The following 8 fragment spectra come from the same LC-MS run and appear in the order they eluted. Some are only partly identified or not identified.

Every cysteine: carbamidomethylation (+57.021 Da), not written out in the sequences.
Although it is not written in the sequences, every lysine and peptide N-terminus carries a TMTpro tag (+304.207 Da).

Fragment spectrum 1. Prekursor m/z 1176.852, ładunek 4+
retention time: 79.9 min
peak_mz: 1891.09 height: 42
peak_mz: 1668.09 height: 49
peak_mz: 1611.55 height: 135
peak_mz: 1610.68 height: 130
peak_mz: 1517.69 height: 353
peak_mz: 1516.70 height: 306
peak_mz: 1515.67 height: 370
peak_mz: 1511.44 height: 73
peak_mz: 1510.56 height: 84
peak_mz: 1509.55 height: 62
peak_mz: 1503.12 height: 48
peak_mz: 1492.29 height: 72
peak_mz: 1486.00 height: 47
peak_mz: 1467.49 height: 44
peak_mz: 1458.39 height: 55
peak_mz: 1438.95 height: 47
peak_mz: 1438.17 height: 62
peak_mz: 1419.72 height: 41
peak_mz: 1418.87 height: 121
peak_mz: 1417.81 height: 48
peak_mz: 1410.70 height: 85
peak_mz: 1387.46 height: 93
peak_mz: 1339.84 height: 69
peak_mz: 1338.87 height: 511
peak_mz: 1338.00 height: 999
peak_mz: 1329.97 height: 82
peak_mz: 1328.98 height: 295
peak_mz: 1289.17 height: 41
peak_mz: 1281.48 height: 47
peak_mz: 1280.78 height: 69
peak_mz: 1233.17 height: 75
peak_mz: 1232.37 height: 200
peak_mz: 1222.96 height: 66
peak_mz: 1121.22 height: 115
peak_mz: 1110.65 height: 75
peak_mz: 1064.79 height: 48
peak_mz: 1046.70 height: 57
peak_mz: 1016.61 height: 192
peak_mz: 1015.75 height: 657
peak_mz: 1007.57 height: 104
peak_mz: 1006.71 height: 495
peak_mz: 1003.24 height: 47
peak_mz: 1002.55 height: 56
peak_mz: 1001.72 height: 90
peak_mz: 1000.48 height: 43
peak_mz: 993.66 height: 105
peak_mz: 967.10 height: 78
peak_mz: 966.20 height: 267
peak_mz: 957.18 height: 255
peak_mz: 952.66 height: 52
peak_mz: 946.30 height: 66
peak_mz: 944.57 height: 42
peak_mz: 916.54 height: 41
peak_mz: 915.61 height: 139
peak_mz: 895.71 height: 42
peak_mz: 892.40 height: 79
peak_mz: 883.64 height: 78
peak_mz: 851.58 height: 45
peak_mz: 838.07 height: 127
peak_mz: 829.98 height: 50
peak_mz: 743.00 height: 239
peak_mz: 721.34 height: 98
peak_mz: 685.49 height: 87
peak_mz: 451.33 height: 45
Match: GDEDTKDDSEETVPNPFSQLTDQELEEYKK as its M+1 isotope (leaning, 70%); alternatively GDEDTKDDSEETVPN(+0.98)PFSQLTDQELEEYKK (doubtful, 10%); alternatively GDEDTKDDSEETVPNPFSQ(+0.98)LTDQELEEYKK (doubtful, 5%)
Organism: Homo sapiens | Neutral mass: 4703.379 Da (M+1 peak)
Peak assignments (first sequence): {"451.33": "y(1)", "883.64": "y(2)", "1046.70": "y(3)", "1417.81": "y(6)", "838.07": "y(8)(2+)", "895.71": "y(9)(2+)", "1891.09": "y(10)", "946.30": "y(10)(2+)", "1232.37": "y(15)(2+)", "1338.00": "y(17)(2+)", "892.40": "y(17)(3+)", "1387.46": "y(18)(2+)", "1438.17": "y(19)(2+)", "1610.68": "y(22)(2+)", "1668.09": "y(23)(2+)", "721.34": "b(4)", "685.49": "b(7)(2+)", "743.00": "b(8)(2+)", "915.61": "b(11)(2+)", "966.20": "b(12)(2+)", "1015.75": "b(13)(2+)", "1121.22": "b(15)(2+)", "1515.67": "b(22)(2+)", "957.18": "b(12)-H2O(2+)", "1006.71": "b(13)-H2O(2+)"}

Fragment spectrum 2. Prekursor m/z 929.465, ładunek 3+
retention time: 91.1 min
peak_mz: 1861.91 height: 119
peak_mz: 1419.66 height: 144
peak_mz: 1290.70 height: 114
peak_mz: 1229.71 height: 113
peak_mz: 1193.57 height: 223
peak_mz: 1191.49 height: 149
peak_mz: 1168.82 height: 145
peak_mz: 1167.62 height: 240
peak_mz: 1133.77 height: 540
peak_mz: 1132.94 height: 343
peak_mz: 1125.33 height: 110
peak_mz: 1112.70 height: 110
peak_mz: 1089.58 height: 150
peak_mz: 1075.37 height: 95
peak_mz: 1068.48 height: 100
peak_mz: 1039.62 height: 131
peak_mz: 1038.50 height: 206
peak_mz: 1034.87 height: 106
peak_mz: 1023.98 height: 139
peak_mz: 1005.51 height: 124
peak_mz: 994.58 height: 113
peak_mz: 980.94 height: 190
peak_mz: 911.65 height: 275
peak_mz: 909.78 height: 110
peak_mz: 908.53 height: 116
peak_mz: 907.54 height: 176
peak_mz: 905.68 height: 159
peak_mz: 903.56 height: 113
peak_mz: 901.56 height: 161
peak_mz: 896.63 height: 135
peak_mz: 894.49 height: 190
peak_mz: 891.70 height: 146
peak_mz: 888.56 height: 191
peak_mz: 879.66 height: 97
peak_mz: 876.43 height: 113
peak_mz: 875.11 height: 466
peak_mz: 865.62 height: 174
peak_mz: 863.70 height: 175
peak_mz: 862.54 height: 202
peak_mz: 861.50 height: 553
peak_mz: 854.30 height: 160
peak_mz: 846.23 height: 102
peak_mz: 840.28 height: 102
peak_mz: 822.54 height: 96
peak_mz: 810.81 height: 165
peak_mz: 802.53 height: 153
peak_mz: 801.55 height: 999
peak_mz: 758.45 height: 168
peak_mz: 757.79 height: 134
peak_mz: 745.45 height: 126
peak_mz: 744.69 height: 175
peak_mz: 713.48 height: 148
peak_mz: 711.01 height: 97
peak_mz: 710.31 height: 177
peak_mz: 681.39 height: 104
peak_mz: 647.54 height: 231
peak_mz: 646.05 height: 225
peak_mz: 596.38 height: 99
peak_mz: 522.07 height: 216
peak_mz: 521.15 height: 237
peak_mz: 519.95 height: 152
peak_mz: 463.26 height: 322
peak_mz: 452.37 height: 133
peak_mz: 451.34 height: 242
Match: EYFGGFGEVESIELPM(+15.99)DN(+0.98)K (fairly confident, 90%); alternatively EYFGGFGEVESIELP(+15.99)MDN(+0.98)K (doubtful, 10%)
The site of the modification is ambiguous.
Bonds covered: 9 of 18 | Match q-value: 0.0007 | Organism: Homo sapiens | Neutral mass: 2785.373 Da | Residues the ladder does not order: E1-F6, G7-E8, S11-I12, P15-M16, D17-N18
Peak assignments (first sequence): {"451.34": "y(1)", "681.39": "y(3)", "463.26": "y(5)(2+)", "1038.50": "y(6)", "519.95": "y(6)(2+)", "1167.62": "y(7)", "891.70": "y(13)(2+)", "1005.51": "b(6)", "1191.49": "b(8)", "1290.70": "b(9)", "646.05": "b(9)(2+)", "1419.66": "b(10)", "710.31": "b(10)(2+)", "810.81": "b(12)(2+)", "875.11": "b(13)(2+)", "1861.91": "b(14)", "907.54": "y(5)-H2O", "801.55": "b(4) or b(12)-H2O(2+)", "908.53": "y(5)-H2O iso1", "1039.62": "y(6) iso1"}

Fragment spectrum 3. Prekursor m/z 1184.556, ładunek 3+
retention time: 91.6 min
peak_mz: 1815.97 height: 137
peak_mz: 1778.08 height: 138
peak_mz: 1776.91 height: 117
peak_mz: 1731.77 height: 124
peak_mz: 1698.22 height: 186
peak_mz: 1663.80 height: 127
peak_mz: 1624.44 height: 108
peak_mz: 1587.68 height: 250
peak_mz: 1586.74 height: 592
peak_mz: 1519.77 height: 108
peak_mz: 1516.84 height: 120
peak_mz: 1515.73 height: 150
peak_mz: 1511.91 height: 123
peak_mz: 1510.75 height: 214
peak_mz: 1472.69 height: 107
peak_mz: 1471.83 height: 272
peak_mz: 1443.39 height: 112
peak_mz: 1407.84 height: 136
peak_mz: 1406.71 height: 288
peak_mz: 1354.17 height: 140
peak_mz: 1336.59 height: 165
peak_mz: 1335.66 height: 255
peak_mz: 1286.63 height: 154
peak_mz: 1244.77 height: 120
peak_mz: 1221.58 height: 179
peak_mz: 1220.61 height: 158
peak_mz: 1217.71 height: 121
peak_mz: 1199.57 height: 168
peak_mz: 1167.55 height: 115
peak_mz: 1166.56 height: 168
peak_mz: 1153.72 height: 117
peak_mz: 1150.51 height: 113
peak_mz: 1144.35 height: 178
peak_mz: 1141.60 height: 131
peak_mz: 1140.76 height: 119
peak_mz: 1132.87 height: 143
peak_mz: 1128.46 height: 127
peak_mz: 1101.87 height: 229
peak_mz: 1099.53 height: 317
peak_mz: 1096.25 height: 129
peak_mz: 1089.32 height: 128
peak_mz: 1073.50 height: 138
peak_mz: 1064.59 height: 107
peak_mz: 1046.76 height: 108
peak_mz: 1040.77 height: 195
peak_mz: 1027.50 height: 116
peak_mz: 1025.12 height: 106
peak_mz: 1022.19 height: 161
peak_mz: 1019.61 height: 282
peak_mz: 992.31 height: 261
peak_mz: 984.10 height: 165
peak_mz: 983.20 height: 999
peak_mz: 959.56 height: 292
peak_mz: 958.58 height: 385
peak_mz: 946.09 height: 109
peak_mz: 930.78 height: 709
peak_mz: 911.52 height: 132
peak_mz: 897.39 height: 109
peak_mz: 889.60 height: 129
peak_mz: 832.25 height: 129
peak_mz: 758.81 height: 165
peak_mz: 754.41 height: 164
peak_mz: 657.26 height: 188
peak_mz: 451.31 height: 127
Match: EGTFCQTASGQDGSGPFLADFN(+0.98)GFSHLELR as its M+1 isotope (tentative, 60%)
Neutral mass: 3550.646 Da (M+1 peak)
Peak assignments: {"754.41": "y(6)", "451.31": "y(7)(2+)", "958.58": "y(8)", "1220.61": "y(10)", "1335.66": "y(11)", "1406.71": "y(12)", "1519.77": "y(13)", "983.20": "y(18)(2+)", "1040.77": "y(19)(2+)", "1027.50": "b(6)", "1128.46": "b(7)", "1199.57": "b(8)", "1286.63": "b(9)", "1586.74": "b(12)", "1099.53": "b(19)-H2O(2+)", "959.56": "y(8) iso1", "1336.59": "y(11) iso1", "1407.84": "y(12) iso1", "1587.68": "b(12) iso1"}

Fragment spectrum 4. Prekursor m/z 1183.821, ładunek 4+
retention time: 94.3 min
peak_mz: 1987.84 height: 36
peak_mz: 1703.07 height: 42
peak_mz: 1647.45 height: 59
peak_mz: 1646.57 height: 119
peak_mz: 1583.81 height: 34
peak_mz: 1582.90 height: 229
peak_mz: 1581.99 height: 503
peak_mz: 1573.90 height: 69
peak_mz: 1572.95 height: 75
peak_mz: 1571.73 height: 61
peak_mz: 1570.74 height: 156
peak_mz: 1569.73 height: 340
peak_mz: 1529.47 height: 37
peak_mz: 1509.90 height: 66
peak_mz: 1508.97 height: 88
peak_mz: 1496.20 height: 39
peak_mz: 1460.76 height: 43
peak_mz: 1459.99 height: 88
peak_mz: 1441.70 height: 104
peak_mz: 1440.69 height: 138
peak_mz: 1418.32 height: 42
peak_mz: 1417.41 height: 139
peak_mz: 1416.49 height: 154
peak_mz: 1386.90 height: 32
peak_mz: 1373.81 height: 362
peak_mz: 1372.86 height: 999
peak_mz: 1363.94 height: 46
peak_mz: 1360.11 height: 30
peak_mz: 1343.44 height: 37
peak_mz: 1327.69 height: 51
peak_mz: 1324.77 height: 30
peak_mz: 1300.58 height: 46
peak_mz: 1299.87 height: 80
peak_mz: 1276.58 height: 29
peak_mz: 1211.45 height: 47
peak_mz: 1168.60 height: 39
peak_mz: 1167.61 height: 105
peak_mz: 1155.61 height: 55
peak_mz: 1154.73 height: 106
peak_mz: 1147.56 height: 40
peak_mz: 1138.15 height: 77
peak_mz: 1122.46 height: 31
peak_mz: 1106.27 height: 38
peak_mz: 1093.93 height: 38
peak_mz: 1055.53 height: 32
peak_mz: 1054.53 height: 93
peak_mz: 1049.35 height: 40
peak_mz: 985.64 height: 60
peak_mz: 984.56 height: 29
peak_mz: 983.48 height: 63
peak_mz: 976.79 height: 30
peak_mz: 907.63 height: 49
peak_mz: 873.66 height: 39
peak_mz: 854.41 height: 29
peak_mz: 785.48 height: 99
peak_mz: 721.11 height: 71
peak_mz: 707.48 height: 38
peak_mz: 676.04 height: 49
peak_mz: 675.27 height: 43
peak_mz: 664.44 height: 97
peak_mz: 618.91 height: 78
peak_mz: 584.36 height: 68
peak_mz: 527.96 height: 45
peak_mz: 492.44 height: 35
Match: ADDTFEALCIEPFSSPPELPDVM(+15.99)KPQDSGSSANEQAVQ as its M+1 isotope (fairly confident, 85%)
Bonds covered: 13 of 37 | Organism: Homo sapiens | Neutral mass: 4731.255 Da (M+1 peak) | Residues the ladder does not order: A1-T4, P12-F13, P16-L19, D21-Q38
Peak assignments: {"1106.27": "y(18)(2+)", "1154.73": "y(19)(2+)", "1372.86": "y(23)(2+)", "1416.49": "y(24)(2+)", "1459.99": "y(25)(2+)", "1581.99": "y(27)(2+)", "1646.57": "y(28)(2+)", "1703.07": "y(29)(2+)", "707.48": "b(4)", "854.41": "b(5)", "983.48": "b(6)", "1054.53": "b(7)", "1167.61": "b(8)", "1327.69": "b(9)", "664.44": "b(9)(2+)", "1440.69": "b(10)", "1569.73": "b(11)", "785.48": "b(11)(2+)", "1987.84": "b(15)", "984.56": "b(6) iso1", "1055.53": "b(7) iso1", "1168.60": "b(8) iso1", "1570.74": "b(11) iso1"}

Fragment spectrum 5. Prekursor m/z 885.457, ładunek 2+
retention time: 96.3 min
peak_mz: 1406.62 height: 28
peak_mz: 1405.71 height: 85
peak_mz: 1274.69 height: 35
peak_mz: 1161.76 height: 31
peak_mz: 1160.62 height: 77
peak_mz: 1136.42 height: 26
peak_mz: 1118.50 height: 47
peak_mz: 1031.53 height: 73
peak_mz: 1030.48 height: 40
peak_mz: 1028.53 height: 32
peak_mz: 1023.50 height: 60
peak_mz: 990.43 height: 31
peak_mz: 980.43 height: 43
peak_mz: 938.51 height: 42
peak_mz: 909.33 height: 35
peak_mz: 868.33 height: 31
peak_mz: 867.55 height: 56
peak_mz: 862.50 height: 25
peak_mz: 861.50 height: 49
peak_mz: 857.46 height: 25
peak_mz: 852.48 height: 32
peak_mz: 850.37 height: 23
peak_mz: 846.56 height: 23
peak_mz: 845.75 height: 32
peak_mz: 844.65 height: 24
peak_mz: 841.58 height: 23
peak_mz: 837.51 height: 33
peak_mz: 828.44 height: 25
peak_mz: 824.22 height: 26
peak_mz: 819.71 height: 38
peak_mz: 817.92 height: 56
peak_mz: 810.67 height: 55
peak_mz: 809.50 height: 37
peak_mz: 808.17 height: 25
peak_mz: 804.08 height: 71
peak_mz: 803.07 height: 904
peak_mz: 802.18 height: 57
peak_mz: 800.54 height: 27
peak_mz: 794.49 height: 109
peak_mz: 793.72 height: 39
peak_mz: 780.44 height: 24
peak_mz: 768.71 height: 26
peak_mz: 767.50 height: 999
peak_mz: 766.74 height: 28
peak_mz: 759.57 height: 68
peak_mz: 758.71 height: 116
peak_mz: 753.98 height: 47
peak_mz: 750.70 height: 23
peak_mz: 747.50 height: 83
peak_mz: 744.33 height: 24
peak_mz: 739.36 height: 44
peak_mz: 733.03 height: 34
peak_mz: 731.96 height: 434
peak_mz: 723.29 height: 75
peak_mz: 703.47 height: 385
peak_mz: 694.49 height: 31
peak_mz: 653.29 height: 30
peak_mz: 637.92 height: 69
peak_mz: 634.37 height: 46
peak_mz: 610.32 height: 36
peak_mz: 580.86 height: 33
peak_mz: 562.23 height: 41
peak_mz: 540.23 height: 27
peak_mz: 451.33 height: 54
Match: ETVINGLENMGAAF (fairly confident, 90%)
Bonds covered: 8 of 13 | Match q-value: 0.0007 | Organism: Homo sapiens | Neutral mass: 1768.899 Da | Cleavage: one end was not made by the enzyme | Residues the ladder does not order: E1-V3, G11-F14
Peak assignments: {"610.32": "y(6)", "739.36": "y(7)", "852.48": "y(8)", "909.33": "y(9)", "1023.50": "y(10)", "634.37": "b(3)", "747.50": "b(4)", "861.50": "b(5)", "1031.53": "b(7)", "1160.62": "b(8)", "1274.69": "b(9)", "1405.71": "b(10)", "1118.50": "y(11)-H2O", "862.50": "b(5) iso1", "1161.76": "b(8) iso1", "1406.62": "b(10) iso1"}

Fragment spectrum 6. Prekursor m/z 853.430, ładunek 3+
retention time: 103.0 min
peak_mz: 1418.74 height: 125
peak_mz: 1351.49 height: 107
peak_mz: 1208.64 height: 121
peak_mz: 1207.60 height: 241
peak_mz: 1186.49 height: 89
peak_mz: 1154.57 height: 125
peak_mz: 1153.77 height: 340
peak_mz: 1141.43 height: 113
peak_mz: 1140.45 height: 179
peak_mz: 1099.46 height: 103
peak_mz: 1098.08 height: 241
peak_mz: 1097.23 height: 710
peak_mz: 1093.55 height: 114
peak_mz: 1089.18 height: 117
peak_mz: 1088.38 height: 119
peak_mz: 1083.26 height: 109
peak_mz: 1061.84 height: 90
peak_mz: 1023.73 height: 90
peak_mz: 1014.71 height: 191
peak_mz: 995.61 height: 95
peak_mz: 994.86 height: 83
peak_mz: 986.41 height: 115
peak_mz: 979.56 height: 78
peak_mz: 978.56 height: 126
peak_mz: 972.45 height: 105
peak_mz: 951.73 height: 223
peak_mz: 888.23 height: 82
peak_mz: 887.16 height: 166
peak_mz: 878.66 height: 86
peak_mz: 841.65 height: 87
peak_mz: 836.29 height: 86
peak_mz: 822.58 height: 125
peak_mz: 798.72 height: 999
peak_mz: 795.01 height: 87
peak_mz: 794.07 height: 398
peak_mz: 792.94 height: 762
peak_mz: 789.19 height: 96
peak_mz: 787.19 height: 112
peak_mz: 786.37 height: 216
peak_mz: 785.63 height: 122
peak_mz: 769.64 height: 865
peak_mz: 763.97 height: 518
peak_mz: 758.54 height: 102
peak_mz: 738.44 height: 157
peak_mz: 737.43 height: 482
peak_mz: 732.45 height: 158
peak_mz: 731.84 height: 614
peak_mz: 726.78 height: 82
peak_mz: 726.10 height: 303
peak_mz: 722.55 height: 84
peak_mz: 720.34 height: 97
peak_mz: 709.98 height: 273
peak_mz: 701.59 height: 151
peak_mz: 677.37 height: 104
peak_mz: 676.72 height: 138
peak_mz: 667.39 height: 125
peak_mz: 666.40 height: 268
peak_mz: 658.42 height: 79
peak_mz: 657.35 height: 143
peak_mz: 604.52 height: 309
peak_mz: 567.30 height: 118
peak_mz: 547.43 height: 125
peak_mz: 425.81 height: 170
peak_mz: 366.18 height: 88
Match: YVVALQDNPNPAGEESGFLSF (fairly confident, 90%)
Bonds covered: 15 of 20 | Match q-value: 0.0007 | Organism: Homo sapiens | Neutral mass: 2557.268 Da | Cleavage: one end was not made by the enzyme | Residues the ladder does not order: Y1-V2, L5-Q6, P9-N10, S16-G17, S20-F21
Peak assignments: {"366.18": "y(3)", "657.35": "y(6)", "786.37": "y(7)", "972.45": "y(9)", "1140.45": "y(11)", "1351.49": "y(13)", "567.30": "b(2)", "666.40": "b(3)", "737.43": "b(4)", "978.56": "b(6)", "1093.55": "b(7)", "1207.60": "b(8)", "604.52": "b(8)(2+)", "1418.74": "b(10)", "709.98": "b(10)(2+)", "758.54": "b(11)(2+)", "822.58": "b(13)(2+)", "887.16": "b(14)(2+)", "951.73": "b(15)(2+)", "1023.73": "b(17)(2+)", "1097.23": "b(18)(2+)", "1153.77": "b(19)(2+)", "1014.71": "b(17)-H2O(2+)", "658.42": "y(6) iso1", "667.39": "b(3) iso1", "738.44": "b(4) iso1", "787.19": "y(7) iso1", "979.56": "b(6) iso1", "1141.43": "y(11) iso1", "1208.64": "b(8) iso1"}

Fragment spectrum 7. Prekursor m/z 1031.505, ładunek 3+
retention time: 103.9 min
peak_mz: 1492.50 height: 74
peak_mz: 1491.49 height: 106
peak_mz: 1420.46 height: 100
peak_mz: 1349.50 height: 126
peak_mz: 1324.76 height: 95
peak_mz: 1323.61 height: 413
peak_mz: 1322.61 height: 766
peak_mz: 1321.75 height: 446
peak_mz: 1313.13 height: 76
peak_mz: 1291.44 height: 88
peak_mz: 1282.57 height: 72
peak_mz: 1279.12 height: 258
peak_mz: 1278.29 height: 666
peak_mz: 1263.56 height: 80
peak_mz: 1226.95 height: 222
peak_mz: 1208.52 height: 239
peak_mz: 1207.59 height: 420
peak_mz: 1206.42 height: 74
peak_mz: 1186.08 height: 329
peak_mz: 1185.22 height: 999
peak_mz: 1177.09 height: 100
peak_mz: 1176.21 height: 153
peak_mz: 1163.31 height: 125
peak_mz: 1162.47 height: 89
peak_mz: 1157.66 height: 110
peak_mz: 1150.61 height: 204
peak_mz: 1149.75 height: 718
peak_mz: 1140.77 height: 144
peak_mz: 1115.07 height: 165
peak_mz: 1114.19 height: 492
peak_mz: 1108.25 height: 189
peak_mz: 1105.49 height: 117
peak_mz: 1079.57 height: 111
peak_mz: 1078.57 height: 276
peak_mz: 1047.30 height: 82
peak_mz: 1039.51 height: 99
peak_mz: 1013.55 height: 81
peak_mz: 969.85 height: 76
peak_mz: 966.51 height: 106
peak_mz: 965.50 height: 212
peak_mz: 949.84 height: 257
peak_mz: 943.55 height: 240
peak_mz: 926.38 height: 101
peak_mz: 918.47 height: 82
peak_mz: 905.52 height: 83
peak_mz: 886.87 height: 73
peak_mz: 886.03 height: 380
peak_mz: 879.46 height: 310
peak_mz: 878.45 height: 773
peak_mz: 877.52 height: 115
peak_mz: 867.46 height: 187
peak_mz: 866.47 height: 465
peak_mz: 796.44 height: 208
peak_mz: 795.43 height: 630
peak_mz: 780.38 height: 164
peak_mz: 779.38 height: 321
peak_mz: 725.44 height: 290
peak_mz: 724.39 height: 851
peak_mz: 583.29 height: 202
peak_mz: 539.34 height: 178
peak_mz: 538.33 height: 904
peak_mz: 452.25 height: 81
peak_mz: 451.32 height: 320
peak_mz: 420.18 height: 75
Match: DYPVVSIEDPFDQ(+0.98)DDWAAWSK (fairly confident, 90%)
Bonds covered: 14 of 20 | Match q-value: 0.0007 | Organism: Homo sapiens | Neutral mass: 3091.493 Da | Residues the ladder does not order: P3-V4, P10-Q13, D14-W16
Peak assignments: {"451.32": "y(1)", "538.33": "y(2)", "724.39": "y(3)", "795.43": "y(4)", "866.47": "y(5)", "1282.57": "y(8)", "886.03": "y(12)(2+)", "943.55": "y(13)(2+)", "1108.25": "y(16)(2+)", "1157.66": "y(17)(2+)", "420.18": "b(1)", "583.29": "b(2)", "779.38": "b(4)", "878.45": "b(5)", "965.50": "b(6)", "1078.57": "b(7)", "1207.59": "b(8)", "1322.61": "b(9)", "1114.19": "b(16)(2+)", "1149.75": "b(17)(2+)", "1185.22": "b(18)(2+)", "1278.29": "b(19)(2+)", "1321.75": "b(20)(2+)", "1176.21": "b(18)-H2O(2+)", "452.25": "y(1) iso1", "539.34": "y(2) iso1", "725.44": "y(3) iso1", "780.38": "b(4) iso1", "796.44": "y(4) iso1", "867.46": "y(5) iso1", "879.46": "b(5) iso1", "966.51": "b(6) iso1", "1079.57": "b(7) iso1", "1208.52": "b(8) iso1", "1323.61": "b(9) iso1"}

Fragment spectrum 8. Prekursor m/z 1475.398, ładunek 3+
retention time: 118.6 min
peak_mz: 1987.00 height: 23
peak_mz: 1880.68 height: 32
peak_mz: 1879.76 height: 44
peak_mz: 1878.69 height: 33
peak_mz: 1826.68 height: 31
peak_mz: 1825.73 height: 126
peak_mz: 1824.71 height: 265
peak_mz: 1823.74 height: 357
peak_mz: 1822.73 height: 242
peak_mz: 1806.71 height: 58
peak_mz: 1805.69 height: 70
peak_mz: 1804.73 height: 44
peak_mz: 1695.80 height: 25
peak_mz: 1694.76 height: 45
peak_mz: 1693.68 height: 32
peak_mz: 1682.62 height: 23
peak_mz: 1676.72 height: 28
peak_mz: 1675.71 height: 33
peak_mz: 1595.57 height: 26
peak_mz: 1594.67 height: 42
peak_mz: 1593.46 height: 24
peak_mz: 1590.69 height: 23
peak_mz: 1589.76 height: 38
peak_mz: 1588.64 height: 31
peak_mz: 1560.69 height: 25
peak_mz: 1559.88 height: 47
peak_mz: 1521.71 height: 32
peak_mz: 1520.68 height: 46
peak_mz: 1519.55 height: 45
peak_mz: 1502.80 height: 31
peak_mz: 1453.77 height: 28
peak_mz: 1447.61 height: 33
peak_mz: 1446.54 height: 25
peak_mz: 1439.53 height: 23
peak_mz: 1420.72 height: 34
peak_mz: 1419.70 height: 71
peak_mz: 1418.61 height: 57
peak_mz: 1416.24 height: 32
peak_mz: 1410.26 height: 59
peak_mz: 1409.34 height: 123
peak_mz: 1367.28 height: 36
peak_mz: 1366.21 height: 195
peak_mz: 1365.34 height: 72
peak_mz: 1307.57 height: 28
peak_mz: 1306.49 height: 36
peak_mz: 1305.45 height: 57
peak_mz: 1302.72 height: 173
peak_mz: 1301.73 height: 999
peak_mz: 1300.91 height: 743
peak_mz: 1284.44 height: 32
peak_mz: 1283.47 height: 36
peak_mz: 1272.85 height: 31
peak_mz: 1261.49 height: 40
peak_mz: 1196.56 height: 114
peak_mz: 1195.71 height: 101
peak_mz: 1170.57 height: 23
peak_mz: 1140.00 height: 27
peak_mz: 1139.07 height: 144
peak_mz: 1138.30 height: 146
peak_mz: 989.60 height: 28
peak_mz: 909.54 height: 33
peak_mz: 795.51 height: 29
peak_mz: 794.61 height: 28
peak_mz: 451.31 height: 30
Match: QGLEAMEEILTSSEPLDPAEVGDLFYDCVDTEIK as its M+2 isotope (leaning, 80%); alternatively Q(+0.98)GLEAMEEILTSSEPLDPAEVGDLFYDCVDTEIK as its M+1 isotope (doubtful, 5%)
A deamidated peptide is hard to tell from a heavier isotope of the unmodified one.
Organism: Homo sapiens | Neutral mass: 4423.172 Da (M+2 peak)
Peak assignments (first sequence): {"451.31": "y(1)", "909.54": "y(5)", "1283.47": "y(8)", "1446.54": "y(9)", "1593.46": "y(10)", "1878.69": "y(13)", "1138.30": "y(17)(2+)", "1195.71": "y(18)(2+)", "1365.34": "y(21)(2+)", "1305.45": "b(9)", "1418.61": "b(10)", "1519.55": "b(11)", "1693.68": "b(13)", "1822.73": "b(14)", "1588.64": "b(12)-H2O", "1675.71": "b(13)-H2O", "1300.91": "b(22)(2+) or y(20)(2+)", "1284.44": "y(8) iso1", "1306.49": "b(9) iso1", "1520.68": "b(11) iso1", "1879.76": "y(13) iso1"}

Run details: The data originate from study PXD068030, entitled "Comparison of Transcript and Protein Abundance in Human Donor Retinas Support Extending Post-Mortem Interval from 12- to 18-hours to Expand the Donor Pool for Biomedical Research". Sampled organism(s): Homo sapiens. Sample conditions: material: retina (macular punch inferior to fovea); mixed in multiplex: post-mortem interval 12 h and 18 h, 7 donors; fraction: high pH fraction 24% acetonitrile. Digestion was done with trypsin. Spectra from Orbitrap Eclipse, fragmentation method CID. The fragment scans are low resolution (about ±0.5 m/z).